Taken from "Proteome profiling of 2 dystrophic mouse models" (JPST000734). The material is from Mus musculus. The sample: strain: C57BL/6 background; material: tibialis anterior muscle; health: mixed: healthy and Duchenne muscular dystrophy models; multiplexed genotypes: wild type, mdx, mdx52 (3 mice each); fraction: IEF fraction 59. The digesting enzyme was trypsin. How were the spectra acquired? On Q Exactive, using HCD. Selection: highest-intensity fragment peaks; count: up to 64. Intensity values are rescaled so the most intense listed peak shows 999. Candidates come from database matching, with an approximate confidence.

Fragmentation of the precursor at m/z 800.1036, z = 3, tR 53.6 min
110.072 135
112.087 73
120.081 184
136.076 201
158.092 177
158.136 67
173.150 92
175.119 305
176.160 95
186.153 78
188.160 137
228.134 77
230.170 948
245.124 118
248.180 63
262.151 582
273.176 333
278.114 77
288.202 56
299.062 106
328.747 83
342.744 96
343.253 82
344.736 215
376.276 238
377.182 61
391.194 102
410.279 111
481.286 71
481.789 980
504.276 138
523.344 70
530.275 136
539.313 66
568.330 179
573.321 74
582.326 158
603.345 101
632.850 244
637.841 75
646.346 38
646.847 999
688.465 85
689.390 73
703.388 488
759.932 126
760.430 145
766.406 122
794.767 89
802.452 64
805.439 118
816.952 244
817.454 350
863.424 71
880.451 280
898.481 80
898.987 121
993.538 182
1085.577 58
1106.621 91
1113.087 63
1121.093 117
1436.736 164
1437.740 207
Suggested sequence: (tmt)-PK(tmt)YDGGSEIINYVLESR
Confidence: almost certain, 99%
Calculated mass: 2397.2946 Da
Explained intensity: 69%
Backbone bonds with an ion: 12 of 16
Protein match: Titin (Ttn, A2ASS6)
Position in protein: 18529-18545
Taxon: Mus musculus
Order taken from the database: P1-K2, Y3-D4, G5-S7
Marked peaks:
- 646.847: b8^2+
- 481.789: b4^2+
- 230.170: tag ion
- 262.151: y2
- 703.388: b9^2+
- 817.454: b11^2+ iso1
- 175.119: y1
- 880.451: y7
- 816.952: b11^2+
- 1437.740: y13 iso1
- 136.076: imm. Y
- 993.538: y8
- 158.092: y1-NH3
- 1436.736: y13
- 582.326: b7^2+
- 760.430: b10^2+ iso1
- 504.276: y4
- 759.932: b10^2+
- 766.406: y6
- 898.987: b12^2+ iso1
- 245.124: y2-NH3
- 391.194: y3
- 603.345: y5
- 342.744: b2^2+
- 1106.621: y9
- 898.481: b12^2+
- 228.134: internal-IN
- 278.114: internal-NY
- 637.841: b8-H2O^2+
- 573.321: b7-H2O^2+
- 112.087: imm. R-NH3
- 863.424: y7-NH3
- 377.182: internal-NYV